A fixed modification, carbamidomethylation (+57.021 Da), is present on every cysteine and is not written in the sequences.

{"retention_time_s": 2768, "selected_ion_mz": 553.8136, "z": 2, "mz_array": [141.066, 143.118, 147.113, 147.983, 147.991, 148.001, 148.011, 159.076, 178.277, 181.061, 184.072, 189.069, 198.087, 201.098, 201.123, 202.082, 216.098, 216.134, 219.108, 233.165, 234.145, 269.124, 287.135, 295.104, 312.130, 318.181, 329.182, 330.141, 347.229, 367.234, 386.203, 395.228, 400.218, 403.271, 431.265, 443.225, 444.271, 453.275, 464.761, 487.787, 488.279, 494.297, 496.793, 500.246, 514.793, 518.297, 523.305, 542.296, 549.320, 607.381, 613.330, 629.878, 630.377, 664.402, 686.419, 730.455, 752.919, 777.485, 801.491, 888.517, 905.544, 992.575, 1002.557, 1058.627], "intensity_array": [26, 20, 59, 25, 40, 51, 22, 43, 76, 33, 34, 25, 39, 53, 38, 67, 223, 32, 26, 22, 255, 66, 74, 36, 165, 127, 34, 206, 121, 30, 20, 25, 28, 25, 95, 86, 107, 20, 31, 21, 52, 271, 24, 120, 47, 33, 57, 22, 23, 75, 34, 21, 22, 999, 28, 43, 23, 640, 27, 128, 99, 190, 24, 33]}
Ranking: {"(carb)-ASQLGIFISK": "90%"}
PTMs: carbamylation on the N-terminus
Formula: C50H83N13O15
Theoretical neutral mass: 1105.6132 Da
Intensity explained: 79%
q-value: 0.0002
Observed mass: 1105.613 Da
Order not shown by the fragments: none
Identified fragments: 664.402 = y(6) | 777.485 = y(7) | 494.297 = y(4) | 234.145 = y(2) | 216.098 = int. SQ | 330.141 = b(3) | 992.575 = y(9) | 312.130 = b(3)-H2O | 888.517 = y(8)-NH3 | 318.181 = int. GIF | 347.229 = y(3) | 500.246 = b(5) | 444.271 = y(8)-H2O²⁺ | 905.544 = y(8) | 431.265 = int. LGIF | 443.225 = b(4) | 607.381 = y(5) | 202.082 = b(2) | 147.113 = y(1) | 488.279 = y(9)-NH3²⁺ | 198.087 = int. SQ-H2O | 201.123 = int. IS | 613.330 = b(6) | 184.072 = b(2)-H2O | 329.182 = int. SQL | 216.134 = y(2)-H2O | 496.793 = y(9)²⁺ | 487.787 = y(9)-H2O²⁺ | 453.275 = y(8)²⁺ | 386.203 = int. SQLG

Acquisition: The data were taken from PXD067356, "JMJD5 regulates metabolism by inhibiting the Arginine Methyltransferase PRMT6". Species in the dataset: Homo sapiens and Mus musculus. The study asks how the dioxygenase JMJD5 acts on its targets and identifies arginine hydroxylation of ISY1, which then inhibits PRMT6. These runs analyse ISY1 in the presence of wild-type or catalytically dead JMJD5, in triplicate, presumably to detect the JMJD5-dependent hydroxylation. Sample details: genotype: JMJD5 wild type. Proteins were cut into peptides with trypsin. Instrument used: Orbitrap Fusion Lumos. Fragmentation used: HCD.